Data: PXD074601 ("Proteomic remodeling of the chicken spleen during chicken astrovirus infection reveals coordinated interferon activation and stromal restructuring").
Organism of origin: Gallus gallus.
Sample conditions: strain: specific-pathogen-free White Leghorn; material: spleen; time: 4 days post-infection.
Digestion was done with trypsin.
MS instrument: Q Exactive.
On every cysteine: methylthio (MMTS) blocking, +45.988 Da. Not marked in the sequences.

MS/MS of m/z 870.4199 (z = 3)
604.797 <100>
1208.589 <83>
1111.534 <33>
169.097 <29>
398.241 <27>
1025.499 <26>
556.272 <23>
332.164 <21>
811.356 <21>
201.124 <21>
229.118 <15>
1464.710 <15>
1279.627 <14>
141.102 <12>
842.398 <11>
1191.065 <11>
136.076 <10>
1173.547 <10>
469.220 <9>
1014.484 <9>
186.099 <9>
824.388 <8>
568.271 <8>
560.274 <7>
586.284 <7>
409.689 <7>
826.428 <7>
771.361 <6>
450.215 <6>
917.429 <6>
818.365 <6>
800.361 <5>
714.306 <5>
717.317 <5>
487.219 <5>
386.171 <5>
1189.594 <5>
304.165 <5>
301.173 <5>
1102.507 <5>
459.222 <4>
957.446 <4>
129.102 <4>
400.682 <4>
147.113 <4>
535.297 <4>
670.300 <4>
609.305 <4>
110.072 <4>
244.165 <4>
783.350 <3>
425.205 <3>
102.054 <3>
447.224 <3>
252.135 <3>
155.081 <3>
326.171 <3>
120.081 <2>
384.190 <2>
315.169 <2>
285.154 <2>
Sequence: VEPAYPSSNTVGQAPPGMYQHPGPK, probability 99%
Mods: none; Elemental formula: C116H173N31O36S; Calculated mass: 2608.2380 Da; Mass error: -0.1 ppm; Matched intensity: 71%; Source protein: Lipoma-preferred partner homolog (LPP, Q5F464); Residues: 323-347; Organism: Gallus gallus
Fragment assignments: y1 (147.11) | y2 (244.17) | y4 (398.24) | y5 (535.30) | y7 (826.43) | y9 (1014.48) | y10 (1111.53) | y10^2 (556.27) | y11 (1208.59) | y11^2 (604.80) | y12 (1279.63) | y14 (1464.71) | y20^2 (1025.50) | y23^2 (1191.07) | b2 (229.12) | b3 (326.17) | b5 (560.27) | y1-H2O (129.10) | a2 (201.12) | int. PA-CO (141.10) | int. PG (155.08) | int. PA (169.10) | int. PPG (252.14) | int. VGQ (285.15) | int. NTV (315.17) | int. PSSNTV (586.28) | int. PGMYQH (714.31) | E immonium (102.05) | H immonium (110.07) | Y immonium (136.08)